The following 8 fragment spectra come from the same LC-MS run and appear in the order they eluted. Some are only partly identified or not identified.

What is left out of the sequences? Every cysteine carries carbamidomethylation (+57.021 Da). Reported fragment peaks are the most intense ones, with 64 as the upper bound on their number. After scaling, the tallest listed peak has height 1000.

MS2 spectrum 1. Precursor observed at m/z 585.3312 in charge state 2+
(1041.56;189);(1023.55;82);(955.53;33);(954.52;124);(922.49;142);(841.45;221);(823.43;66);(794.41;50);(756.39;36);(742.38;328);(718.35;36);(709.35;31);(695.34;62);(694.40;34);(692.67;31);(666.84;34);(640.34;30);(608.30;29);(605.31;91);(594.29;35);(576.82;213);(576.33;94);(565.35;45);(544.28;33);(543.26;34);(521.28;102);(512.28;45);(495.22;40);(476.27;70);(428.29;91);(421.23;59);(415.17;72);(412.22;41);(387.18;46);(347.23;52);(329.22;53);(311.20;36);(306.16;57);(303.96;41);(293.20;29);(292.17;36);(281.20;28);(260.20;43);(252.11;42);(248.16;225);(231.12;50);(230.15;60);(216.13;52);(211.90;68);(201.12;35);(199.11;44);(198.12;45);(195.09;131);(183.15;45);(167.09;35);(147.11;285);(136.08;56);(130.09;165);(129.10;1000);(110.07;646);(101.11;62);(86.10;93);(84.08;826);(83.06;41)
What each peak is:
  147.11 y1 +K
  248.16 y2 +T
  347.23 y3 +V
  476.27 y4 +E
  605.31 y5 +E
  742.38 y6 +H
  841.45 y7 +V
  421.23 y7++
  954.52 y8 +I
  1041.56 y9 +S
  521.28 y9++
  216.13 b2 +KS
  329.22 b3 +I
  428.29 b4 +V
  565.35 b5 +H
  694.40 b6 +E
  823.43 b7 +E
  412.22 b7++
  922.49 b8 +V
  1023.55 b9 +T
  512.28 b9++
  129.10 y1-H2O
  130.09 y1-NH3
  230.15 y2-H2O
  198.12 b2-H2O
  199.11 b2-NH3
  311.20 b3-H2O
  101.11 a1
  576.33 precursor-H2O++
  576.82 precursor-NH3++
  201.12 int(SI)
  495.22 int(VHEE)
  84.08 K-NH3 immonium
  86.10 L/I immonium
  110.07 H immonium
Proposed peptides:
* KSIVHEEVTK (prob. 99%)

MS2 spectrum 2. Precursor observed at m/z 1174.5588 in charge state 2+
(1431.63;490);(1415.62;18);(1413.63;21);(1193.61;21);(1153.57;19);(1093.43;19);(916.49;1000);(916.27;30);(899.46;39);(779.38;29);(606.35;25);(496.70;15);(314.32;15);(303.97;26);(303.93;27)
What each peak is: no ion series assigned
Proposed peptides: no confident match

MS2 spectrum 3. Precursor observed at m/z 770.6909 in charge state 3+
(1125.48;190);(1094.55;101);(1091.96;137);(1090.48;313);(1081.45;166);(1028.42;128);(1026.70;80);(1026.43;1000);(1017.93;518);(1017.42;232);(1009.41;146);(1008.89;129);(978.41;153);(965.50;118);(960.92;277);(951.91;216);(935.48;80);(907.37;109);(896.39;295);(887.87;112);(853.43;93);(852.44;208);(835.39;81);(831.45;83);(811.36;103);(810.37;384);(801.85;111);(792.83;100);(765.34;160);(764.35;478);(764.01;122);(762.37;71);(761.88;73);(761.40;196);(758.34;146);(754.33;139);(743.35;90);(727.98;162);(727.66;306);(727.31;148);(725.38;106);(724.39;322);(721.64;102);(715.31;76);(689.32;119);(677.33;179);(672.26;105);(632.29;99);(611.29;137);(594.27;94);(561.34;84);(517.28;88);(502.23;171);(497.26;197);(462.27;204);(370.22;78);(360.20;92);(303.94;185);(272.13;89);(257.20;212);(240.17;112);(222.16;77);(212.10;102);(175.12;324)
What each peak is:
  175.12 y1 +R
  360.20 y3 +AN
  497.26 y4 +H
  611.29 y5 +N
  724.39 y6 +L
  852.44 y7 +Q
  1094.55 y9 +EI
  811.36 y13++
  727.98 y18+++
  257.20 b2 +KK
  517.28 b4 +ME
  689.32 b6 +GD
  272.13 y2-NH3
  594.27 y5-NH3
  240.17 b2-NH3
  370.22 b3-H2O
Proposed peptides:
* KKMEGDLNEM(ox)EIQLNHANR with an aluminium ion in place of three protons (+23.958 Da) (unlocalised) (prob. 90%)

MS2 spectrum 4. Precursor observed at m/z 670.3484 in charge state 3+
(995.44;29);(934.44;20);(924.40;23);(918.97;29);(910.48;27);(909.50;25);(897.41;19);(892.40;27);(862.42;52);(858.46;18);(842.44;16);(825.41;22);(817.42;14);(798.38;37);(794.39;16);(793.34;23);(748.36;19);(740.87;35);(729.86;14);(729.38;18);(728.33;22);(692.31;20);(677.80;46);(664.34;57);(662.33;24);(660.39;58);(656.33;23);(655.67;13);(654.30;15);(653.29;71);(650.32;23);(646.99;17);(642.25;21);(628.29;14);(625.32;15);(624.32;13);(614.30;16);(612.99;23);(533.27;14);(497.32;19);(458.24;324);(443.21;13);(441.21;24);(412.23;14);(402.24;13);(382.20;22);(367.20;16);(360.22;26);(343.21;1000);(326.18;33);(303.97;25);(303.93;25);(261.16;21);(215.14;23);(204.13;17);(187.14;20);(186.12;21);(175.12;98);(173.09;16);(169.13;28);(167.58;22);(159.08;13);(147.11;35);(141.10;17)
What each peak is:
  147.11 y1 +K
  204.13 y2 +G
  261.16 y3 +G
  360.22 y4 +V
  624.32 y6 +LE(na)
  909.50 y9 +VSV
  740.87 y14++
  798.38 y15++ +D
  862.42 y16++ +K
  918.97 y17++ +L
  612.99 y17+++
  173.09 b2 +AT
  825.41 b15++
  186.12 y2-H2O
  664.34 precursor-H2O+++
Proposed peptides:
* ATLKDDRGQDVSVLEVGGK plus a sodium ion in place of a proton (+21.982 Da), site not determined (prob. 40%)
* another sequence or form (prob. 60%)

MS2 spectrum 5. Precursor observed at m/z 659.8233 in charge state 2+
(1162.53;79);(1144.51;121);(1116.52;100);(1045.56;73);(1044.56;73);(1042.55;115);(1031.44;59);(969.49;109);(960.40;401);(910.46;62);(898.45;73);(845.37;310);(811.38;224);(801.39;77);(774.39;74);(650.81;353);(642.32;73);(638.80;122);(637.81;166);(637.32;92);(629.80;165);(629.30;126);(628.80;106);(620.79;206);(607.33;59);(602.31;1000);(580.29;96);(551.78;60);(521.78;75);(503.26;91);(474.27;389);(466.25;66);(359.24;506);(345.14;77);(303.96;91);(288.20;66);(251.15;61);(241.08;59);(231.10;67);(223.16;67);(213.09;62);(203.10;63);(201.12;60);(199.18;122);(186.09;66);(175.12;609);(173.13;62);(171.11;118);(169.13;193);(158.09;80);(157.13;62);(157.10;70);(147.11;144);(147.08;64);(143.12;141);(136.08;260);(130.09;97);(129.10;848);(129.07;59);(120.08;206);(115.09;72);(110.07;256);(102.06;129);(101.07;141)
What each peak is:
  175.12 y1 +R
  288.20 y2 +L
  359.24 y3 +A
  474.27 y4 +D
  602.31 y10++
  345.14 b3 +DTQ
  845.37 b7
  960.40 b8 +D
  1031.44 b9 +A
  1144.51 b10 +L
  158.09 y1-NH3
  650.81 precursor-H2O++
  223.16 int(LH-CO)
  251.15 int(LH)
  101.07 Q immonium
  110.07 H immonium
Proposed peptides:
* DTQLHLDDALR + a sodium ion in place of a proton (+21.982 Da) (site open) (prob. 90%)

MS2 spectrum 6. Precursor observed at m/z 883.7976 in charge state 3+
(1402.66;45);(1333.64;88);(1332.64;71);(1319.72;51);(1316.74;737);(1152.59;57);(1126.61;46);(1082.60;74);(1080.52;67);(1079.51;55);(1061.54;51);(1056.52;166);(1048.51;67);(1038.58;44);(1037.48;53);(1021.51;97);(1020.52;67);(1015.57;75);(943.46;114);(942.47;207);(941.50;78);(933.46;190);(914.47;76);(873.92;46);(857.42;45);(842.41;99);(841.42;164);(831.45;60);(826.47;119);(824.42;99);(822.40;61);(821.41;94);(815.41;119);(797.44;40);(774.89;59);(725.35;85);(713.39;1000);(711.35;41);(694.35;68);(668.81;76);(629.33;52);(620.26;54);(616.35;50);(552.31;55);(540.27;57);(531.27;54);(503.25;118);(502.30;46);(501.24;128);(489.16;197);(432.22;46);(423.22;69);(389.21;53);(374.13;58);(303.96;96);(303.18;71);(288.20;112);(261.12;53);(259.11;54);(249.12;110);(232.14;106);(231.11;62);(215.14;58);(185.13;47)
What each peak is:
  232.14 y2 +GR
  501.24 y5 +PGD
  629.33 y6 +K
  815.41 y7 +W
  914.47 y8 +V
  1126.61 y10 +LV
  857.42 y15++
  1020.52 y18++ +PQT
  821.41 y22+++
  185.13 b2 +LA
  725.35 b13++
  1061.54 y19-NH3++
Proposed peptides:
* LAPPEVPQTYHDTALVVWKPGDGR selected as M+3 (prob. 90%)

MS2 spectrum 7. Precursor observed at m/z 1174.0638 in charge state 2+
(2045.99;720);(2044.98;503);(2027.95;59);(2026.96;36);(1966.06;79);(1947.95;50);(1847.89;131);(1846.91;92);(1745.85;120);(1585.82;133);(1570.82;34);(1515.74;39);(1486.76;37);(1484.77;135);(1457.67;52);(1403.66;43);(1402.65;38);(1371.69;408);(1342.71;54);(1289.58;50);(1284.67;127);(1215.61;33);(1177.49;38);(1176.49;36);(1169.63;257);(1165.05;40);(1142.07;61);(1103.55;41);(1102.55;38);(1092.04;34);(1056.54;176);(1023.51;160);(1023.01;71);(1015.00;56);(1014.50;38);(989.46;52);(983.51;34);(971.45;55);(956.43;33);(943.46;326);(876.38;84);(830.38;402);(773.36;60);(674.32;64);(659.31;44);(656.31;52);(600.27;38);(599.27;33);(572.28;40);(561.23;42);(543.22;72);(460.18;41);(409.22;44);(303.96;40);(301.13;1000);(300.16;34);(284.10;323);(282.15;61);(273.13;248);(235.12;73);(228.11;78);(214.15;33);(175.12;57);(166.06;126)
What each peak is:
  175.12 y1 +R
  409.22 y3 +SF
  572.28 y4 +Y
  659.31 y5 +S
  773.36 y6 +N
  830.38 y7 +G
  943.46 y8 +I
  1056.54 y9 +I
  1169.63 y10 +L
  1284.67 y11 +D
  1371.69 y12 +S
  1484.77 y13 +I
  1585.82 y14 +T
  1745.85 y15 +C
  1846.91 y16 +T
  1947.95 y17 +T
  2044.98 y18 +P
  1023.01 y18++
  301.13 b2 +YH
  600.27 b5 +PTT
  1176.49 b10
  1289.58 b11 +L
  1402.65 b12 +I
  1515.74 b13 +I
  2026.96 y18-H2O
  2027.95 y18-NH3
  1014.50 y18-NH3++
  956.43 b8-H2O
  273.13 a2
  235.12 int(HP)
  282.15 int(PTT-H2O)
  300.16 int(PTT)
  460.18 int(PTTC)
  561.23 int(PTTCT)
  674.32 int(PTTCTI)
  1015.00 y18-NH3++ iso1
  1023.51 y18++ iso1
  1177.49 b10 iso1
  1403.66 b12 iso1
  2045.99 y18 iso1
Proposed peptides:
* YHPTTCTISDLIIGNSYSFR selected as M+2 (prob. 99%)

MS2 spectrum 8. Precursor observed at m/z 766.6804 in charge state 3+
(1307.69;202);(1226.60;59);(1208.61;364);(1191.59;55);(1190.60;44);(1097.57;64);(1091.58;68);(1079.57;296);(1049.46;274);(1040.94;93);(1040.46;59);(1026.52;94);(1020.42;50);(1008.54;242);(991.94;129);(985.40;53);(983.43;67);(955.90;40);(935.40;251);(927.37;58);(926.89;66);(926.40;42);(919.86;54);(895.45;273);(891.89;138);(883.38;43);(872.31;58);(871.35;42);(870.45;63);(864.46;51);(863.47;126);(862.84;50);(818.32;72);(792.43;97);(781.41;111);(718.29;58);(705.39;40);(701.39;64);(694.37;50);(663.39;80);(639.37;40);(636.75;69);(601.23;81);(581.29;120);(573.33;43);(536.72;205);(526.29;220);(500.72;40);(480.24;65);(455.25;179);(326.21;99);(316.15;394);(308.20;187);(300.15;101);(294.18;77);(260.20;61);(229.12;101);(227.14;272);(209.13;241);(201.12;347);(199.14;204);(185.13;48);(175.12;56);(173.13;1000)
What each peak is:
  260.20 y2 +LK
  663.39 y5 +FQQ
  792.43 y6 +E
  863.47 y7 +A
  1026.52 y8 +Y
  1097.57 y9 +A
  891.89 y15++
  935.40 y16++ +S
  991.94 y17++ +L
  1049.46 y18++ +D
  201.12 b2 +SL
  316.15 b3 +D
  883.38 y15-NH3++
  926.40 y16-H2O++
  926.89 y16-NH3++
  983.43 y17-NH3++
  1040.46 y18-H2O++
  1040.94 y18-NH3++
  173.13 a2
  229.12 int(LD)
Proposed peptides:
* SLDLSGQAFDEAYAEFQQLK plus a calcium ion in place of two protons (+37.947 Da), site not determined (prob. 90%)

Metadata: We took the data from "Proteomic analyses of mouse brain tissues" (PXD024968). Biological source: Mus musculus. Protease used: trypsin. Note that the data were acquired on Q Exactive HF with HCD fragmentation.